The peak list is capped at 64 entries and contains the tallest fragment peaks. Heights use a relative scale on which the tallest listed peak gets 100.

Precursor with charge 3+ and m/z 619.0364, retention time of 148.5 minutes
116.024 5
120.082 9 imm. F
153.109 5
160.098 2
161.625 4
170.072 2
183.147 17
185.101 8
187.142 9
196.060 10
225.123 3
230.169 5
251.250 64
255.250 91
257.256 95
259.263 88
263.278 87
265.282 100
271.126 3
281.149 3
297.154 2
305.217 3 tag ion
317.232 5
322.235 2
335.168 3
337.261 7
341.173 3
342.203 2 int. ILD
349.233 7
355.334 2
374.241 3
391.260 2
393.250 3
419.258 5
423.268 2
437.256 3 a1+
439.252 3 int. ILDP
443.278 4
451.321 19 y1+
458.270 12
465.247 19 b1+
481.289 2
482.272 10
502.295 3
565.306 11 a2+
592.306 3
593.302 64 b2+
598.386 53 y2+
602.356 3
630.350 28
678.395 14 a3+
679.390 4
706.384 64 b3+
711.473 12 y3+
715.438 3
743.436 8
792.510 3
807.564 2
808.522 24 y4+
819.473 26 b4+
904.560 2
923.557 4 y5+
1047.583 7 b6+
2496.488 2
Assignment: [+304.2071]-C[+57.0215]QLILDPIFK[+304.2071] - firm
Mass error: -3.3 ppm
Explained intensity: 31%
Backbone bonds with an ion: 9 of 9
Neutral mass: 1854.087 Da
Order taken from the database: none

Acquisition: Biological source: Cricetulus griseus. Recorded for this sample: run type: fraction series; strain: CHO-K1 GS; material: cells; extract: tryptic peptides, high pH reversed-phase fraction; fraction: fraction 4. Peptides were generated by digestion with trypsin. Spectra from timsTOF Pro.